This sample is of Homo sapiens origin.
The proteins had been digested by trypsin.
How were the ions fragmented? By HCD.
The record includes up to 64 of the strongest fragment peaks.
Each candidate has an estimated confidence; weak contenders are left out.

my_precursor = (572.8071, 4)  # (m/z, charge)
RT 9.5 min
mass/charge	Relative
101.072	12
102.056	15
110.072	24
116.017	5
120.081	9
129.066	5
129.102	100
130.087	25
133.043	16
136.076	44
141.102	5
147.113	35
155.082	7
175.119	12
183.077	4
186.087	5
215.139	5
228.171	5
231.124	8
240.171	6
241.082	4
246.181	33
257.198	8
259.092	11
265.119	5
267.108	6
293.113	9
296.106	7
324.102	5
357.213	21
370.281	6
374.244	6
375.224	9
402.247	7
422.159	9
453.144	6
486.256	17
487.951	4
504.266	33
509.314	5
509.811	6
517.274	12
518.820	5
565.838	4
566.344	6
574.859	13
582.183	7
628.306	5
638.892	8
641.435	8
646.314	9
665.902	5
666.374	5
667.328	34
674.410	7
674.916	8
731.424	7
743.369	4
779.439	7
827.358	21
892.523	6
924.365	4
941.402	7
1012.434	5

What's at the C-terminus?
K, that is, lysine.

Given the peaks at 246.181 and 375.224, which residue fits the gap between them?
Gap: 129.043 | Match: glutamate (E) | Residue mass: 129.043

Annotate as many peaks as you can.
y1	147.113
y2	246.181
y3	375.224
y4	504.266
y5	667.328
y6	827.358
y7	941.402
y8	1012.434
b2	257.198
b2²⁺	129.102
b3	370.281
b6	641.435
b10²⁺	574.859
b11²⁺	638.892
b12²⁺	674.410
b13²⁺	731.424
b13³⁺	487.951
y1-NH3	130.087
y2-H2O	228.171
y3-H2O	357.213
y4-H2O	486.256
y7-NH3	924.365
b2-NH3	240.171
b9-H2O²⁺	509.314
b9-NH3²⁺	509.811
b10-NH3²⁺	566.344
b12-NH3²⁺	665.902
AN internal	186.087
LT internal	215.139
EE-H2O internal	241.082
EE internal	259.092
YE-CO internal	265.119
HE internal	267.108
YE internal	293.113
C(+57.02)Y-CO internal	296.106
C(+57.02)Y internal	324.102
YEE internal	422.159
C(+57.02)YE internal	453.144
C(+57.02)YEE internal	582.183
imm. Q	101.072
imm. E	102.056
imm. H	110.072
imm. C(cam)	133.043
imm. Y	136.076
b12²⁺ M+1	674.916

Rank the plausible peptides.
KKLTGIKHELQANC(+57.02)YEEVK
Estimated probability: 0.99

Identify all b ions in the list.
b2, b3, b6, b10, b11, b12 and b13.

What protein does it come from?
Cofilin-1 (CFL1, P23528), residues 126 to 144.

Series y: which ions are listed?
y1, y2, y3, y4, y5, y6, y7 and y8.